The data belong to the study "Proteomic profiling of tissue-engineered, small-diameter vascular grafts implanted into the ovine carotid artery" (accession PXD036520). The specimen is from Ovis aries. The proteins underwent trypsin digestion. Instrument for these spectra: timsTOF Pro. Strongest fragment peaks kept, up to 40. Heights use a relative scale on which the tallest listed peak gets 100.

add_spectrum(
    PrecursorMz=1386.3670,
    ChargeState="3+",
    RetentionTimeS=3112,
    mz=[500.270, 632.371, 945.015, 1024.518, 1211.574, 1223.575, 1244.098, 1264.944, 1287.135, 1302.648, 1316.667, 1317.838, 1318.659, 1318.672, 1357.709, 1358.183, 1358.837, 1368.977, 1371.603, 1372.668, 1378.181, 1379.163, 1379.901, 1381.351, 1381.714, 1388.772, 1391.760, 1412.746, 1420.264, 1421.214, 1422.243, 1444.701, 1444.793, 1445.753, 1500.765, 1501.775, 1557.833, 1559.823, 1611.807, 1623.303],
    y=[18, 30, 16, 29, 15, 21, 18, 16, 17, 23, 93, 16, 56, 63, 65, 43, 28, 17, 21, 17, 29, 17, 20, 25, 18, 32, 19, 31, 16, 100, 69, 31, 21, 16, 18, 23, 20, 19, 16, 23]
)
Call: ETLKELSLAGN[+0.9840]GLGDEGAQLLC[+57.0215]ESLLQPGC[+57.0215]QLESLWVK
P(correct): 40%
Labelled peaks: y5 = 632.371, b24(2+) = 1244.098, y11 = 1316.667, y24-18(2+) = 1378.181, b27(2+) = 1421.214, y12 = 1444.701, y27(2+) = 1500.765, y13 = 1557.833